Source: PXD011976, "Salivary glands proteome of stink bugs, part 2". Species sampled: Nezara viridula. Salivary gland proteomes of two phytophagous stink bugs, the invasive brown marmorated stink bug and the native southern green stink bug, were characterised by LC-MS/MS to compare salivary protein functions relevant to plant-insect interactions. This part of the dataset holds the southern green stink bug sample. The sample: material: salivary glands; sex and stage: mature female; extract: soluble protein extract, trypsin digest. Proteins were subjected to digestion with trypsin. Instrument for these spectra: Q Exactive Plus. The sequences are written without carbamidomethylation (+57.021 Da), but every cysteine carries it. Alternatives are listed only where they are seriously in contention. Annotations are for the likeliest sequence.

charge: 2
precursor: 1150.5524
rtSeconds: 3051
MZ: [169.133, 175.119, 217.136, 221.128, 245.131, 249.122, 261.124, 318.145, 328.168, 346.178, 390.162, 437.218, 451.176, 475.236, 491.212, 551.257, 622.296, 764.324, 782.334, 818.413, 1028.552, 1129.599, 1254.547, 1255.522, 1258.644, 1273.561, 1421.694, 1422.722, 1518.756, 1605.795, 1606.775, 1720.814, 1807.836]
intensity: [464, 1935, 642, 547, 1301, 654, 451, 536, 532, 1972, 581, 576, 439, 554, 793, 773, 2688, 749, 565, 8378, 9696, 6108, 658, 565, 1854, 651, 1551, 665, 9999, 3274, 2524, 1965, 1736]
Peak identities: 1518.756 = y13 | 1028.552 = y9 | 818.413 = y7 | 1129.599 = y10 | 1605.795 = y14 | 622.296 = y5 | 346.178 = b3 | 1720.814 = y15 | 175.119 = y1 | 1258.644 = y11 | 1807.836 = y16 | 1421.694 = y12 | 245.131 = b2 | 491.212 = int PYET | 551.257 = y4 | 764.324 = b7-H2O | 1254.547 = b11-H2O | 249.122 = int TF | 217.136 = a2 | 390.162 = int PYE | 437.218 = y3 | 782.334 = b7 | 475.236 = b4-H2O | 221.128 = int TF-CO | 328.168 = b3-H2O | 261.124 = int PY
Candidates:
- LMTFSDSPYETPLPVANFDR: 99%
Modifications: none
Formula: C104H154N24O33S
Calculated mass: 2299.0831 Da
Precursor mass error: +3.1 ppm
Bond coverage: 15 of 19
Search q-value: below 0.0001
From protein: Nuclear pore membrane glycoprotein 210 (NEZAVI_LOCUS296, A0A9P0E2C4)
Taxon: Nezara viridula
Stretches of unproven order: L1-M2, P12-L13, P14-V15, F18-D19